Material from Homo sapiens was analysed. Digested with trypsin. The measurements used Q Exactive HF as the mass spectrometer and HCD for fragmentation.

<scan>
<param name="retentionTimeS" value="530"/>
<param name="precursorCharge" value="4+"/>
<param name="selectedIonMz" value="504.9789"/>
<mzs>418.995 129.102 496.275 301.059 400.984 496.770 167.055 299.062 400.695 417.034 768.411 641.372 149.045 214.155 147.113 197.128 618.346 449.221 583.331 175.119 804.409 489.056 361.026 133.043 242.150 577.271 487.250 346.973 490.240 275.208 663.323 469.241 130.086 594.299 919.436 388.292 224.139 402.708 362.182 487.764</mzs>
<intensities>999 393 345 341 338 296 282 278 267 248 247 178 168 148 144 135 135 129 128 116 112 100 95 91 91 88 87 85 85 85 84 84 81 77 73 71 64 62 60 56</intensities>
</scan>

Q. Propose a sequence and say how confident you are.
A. QLHQSC[Carbamidomethyl]QTDDGEDDLKK
Match confidence: secure
Next best: none

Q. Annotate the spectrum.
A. y1 at 147.113, y2 at 275.208, y3 at 388.292, y5 at 618.346, y7 at 804.409, y7++ at 402.708, y8 at 919.436, b2 at 242.150, b5 at 594.299, y1-H2O at 129.102, y1-NH3 at 130.086, b2-H2O at 224.139, b3-NH3 at 362.182, b4-NH3 at 490.240, b5-NH3 at 577.271, a2 at 214.155, imm C(cam) at 133.043

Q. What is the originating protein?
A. COP9 signalosome complex subunit 2 (COPS2, P61201), residues 174 to 190.